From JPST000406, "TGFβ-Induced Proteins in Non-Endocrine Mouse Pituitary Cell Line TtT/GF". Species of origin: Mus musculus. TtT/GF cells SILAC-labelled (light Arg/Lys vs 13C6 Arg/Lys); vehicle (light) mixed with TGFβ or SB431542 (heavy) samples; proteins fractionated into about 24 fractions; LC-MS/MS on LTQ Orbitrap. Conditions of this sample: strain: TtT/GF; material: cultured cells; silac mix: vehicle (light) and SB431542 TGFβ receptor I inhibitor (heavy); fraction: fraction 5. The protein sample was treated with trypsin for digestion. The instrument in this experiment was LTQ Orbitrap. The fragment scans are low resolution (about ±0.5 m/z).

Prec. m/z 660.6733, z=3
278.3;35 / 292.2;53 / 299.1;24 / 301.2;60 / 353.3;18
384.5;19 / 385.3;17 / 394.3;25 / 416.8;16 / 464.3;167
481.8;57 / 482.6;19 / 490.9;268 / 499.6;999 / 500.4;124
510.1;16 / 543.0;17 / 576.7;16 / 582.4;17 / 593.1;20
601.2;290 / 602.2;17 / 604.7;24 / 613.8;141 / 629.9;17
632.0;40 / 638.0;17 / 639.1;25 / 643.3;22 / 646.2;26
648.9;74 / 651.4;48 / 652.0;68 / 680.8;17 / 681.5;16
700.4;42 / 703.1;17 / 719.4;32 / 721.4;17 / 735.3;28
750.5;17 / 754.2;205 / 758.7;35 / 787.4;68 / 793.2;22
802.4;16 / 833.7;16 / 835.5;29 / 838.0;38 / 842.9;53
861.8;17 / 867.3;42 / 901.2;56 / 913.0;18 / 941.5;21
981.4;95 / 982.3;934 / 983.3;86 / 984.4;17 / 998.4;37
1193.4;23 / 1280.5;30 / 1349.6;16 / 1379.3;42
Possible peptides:
1. FR(+6)AEEDIDPNSVHSVPR(+6) 99%
PTMs: a heavy SILAC label on R2 and a heavy SILAC label on R17
Molecular formula: C72[13C]12H130N26O29
Monoisotopic mass: 1978.9900 Da
Precursor mass error: +4.1 ppm
Cleavages seen: 9 of 16
Protein: Fibulin-2 (Fbln2, P37889)
Residues: 405-421
Fragment assignments:
499.6 y9 2+
982.3 b8
601.2 y5
490.9 y13 3+ or y9-H2O 2+
754.2 b6
464.3 y4
613.8 y11 2+
981.4 y9-NH3
983.3 b8 M+1
787.4 y7
901.2 y8
842.9 b15-H2O 2+
700.4 y6
867.3 b7
998.4 y9
758.7 b13 2+
1280.5 b11
394.3 y7 2+
639.1 b5
604.7 y11-H2O 2+
1193.4 b10
793.2 b14-H2O 2+
602.2 y5 M+1